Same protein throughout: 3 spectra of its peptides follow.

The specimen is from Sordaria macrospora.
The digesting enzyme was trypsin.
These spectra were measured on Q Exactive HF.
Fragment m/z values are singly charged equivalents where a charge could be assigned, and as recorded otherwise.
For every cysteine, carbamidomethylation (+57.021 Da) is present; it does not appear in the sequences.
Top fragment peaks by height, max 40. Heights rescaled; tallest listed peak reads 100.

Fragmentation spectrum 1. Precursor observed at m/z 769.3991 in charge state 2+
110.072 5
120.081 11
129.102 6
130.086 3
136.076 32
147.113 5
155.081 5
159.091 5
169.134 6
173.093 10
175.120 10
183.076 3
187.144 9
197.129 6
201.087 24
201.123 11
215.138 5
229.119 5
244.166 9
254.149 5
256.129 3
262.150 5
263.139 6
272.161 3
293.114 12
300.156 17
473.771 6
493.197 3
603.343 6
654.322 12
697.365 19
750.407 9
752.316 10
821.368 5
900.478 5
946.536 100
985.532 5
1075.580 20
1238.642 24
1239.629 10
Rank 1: EAVYEPVFSIVER (prob. 99%)
Assigned peaks: immonium F 120.081, immonium Y 136.076, int(PV-28) 169.134, a2 173.093, y1 175.120, b2-18 183.076, int(PV) 197.129, b2 201.087, int(SI) 201.123, int(VE) 229.119, int(VY) 263.139, a3 272.161, int(YE) 293.114, b3 300.156, y8^2 473.771, y5 603.343, y8 946.536, y9 1075.580, y10 1238.642

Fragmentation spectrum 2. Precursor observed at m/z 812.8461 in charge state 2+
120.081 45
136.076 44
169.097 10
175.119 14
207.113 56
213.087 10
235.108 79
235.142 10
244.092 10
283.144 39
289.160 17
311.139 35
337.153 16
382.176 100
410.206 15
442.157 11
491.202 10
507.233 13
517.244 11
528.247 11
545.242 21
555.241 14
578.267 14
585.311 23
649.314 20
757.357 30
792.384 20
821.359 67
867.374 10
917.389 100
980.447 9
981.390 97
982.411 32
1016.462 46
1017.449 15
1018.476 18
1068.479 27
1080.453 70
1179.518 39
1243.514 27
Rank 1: AYFYVCGDAANM(+15.99)AR (prob. 99%)
Assigned peaks: immonium F 120.081, immonium Y 136.076, y1 175.119, a2 207.113, b2 235.108, int(GDA) 244.092, int(YF-28) 283.144, int(YF) 311.139, b3 382.176, int(FYV) 410.206, y9^2 491.202, y4 507.233, a4 517.244, b4 545.242, y5 578.267, y6-64 585.311, y6 649.314, y8-64 757.357, y8 821.359, y9-64 917.389, y9 981.390, y10-64 1016.462, y10 1080.453, y11-64 1179.518, y11 1243.514

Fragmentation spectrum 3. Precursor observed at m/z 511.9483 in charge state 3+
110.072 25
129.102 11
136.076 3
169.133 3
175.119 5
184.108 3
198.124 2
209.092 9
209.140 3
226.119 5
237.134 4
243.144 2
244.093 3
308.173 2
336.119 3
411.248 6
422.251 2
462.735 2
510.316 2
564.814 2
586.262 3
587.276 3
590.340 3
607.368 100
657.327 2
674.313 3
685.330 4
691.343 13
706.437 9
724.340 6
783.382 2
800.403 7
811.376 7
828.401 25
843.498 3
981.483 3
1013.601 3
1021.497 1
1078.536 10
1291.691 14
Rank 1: NKYDGIHVPVHVR (prob. 99%)
Assigned peaks: immonium H 110.072, immonium Y 136.076, y1 175.119, int(HV-28) 209.140, b2-17 226.119, int(HV) 237.134, b2 243.144, int(GIH) 308.173, int(YDG) 336.119, y3 411.248, y7^2 422.251, y4 510.316, y10^2 564.814, y5-17 590.340, y5 607.368, b6-17 674.313, b6 691.343, y6 706.437, a7 800.403, b7-17 811.376, b7 828.401, y7 843.498, y9 1013.601, y11 1291.691

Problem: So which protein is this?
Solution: NADPH--cytochrome P450 reductase (cprA, A0A8S9A135).

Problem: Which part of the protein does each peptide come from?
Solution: EAVYEPVFSIVER (230-242), NKYDGIHVPVHVR (516-528), AYFYVCGDAANMAR (639-652).

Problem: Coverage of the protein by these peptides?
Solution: Coverage: 40 of 692 residues, 6%.